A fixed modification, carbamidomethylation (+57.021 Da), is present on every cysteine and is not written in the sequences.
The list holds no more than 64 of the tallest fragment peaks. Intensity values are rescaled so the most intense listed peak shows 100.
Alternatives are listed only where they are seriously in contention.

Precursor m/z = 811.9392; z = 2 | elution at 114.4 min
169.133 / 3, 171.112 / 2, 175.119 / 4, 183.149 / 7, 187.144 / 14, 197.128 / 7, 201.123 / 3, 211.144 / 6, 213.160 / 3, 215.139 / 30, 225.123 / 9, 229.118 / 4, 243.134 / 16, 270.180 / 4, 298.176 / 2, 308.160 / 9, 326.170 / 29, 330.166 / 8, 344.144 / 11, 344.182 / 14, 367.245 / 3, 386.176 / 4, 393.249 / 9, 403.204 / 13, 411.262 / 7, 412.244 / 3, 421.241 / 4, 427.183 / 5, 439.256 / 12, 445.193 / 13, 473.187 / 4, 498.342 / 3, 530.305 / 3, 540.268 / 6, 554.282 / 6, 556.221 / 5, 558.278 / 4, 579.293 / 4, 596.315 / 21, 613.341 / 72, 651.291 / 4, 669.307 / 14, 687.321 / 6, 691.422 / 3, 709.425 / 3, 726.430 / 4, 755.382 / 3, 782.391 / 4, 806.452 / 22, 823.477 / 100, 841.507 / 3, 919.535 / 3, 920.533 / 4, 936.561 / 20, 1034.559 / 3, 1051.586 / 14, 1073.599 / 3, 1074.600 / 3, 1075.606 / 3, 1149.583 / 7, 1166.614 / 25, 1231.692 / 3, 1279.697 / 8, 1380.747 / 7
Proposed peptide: ELTIDDLPIPIRNN, 99%
Modifications: none; Chemical formula: C71H119N19O24; Share of listed intensity explained: 80%; Bonds covered: 9 of 13; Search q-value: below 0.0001; Observed mass: 1621.864 Da
Assignments: 183.149 = int. LP-CO | 201.123 = int. ID-CO | 211.144 = int. LP | 215.139 = a(2) | 225.123 = b(2)-H2O | 229.118 = int. ID | 243.134 = b(2) | 326.170 = b(3)-H2O | 330.166 = int. TID | 344.144 = int. IDD | 344.182 = b(3) | 367.245 = int. PIR | 386.176 = y(3)-NH3 | 403.204 = y(3) | 412.244 = y(7)++ | 439.256 = b(4)-H2O | 445.193 = int. TIDD | 554.282 = b(5)-H2O | 596.315 = y(5)-NH3 | 613.341 = y(5) | 669.307 = b(6)-H2O | 687.321 = b(6) | 691.422 = int. PIPIRN | 726.430 = y(6) | 782.391 = b(7)-H2O | 806.452 = y(7)-NH3 | 823.477 = y(7) | 919.535 = y(8)-NH3 | 920.533 = y(8)-NH3 iso1 | 936.561 = y(8) | 1034.559 = y(9)-NH3 | 1051.586 = y(9) | 1149.583 = y(10)-NH3 | 1166.614 = y(10) | 1279.697 = y(11) | 1380.747 = y(12)

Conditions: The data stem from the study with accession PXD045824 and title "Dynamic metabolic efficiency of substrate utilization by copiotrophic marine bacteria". Species in the dataset: Alteromonas macleodii and Ruegeria pomeroyi DSS-3. Conditions of this sample: strain: DSS-3; material: cells; medium: acetate. Protease: trypsin. Instrument of acquisition: Orbitrap Fusion.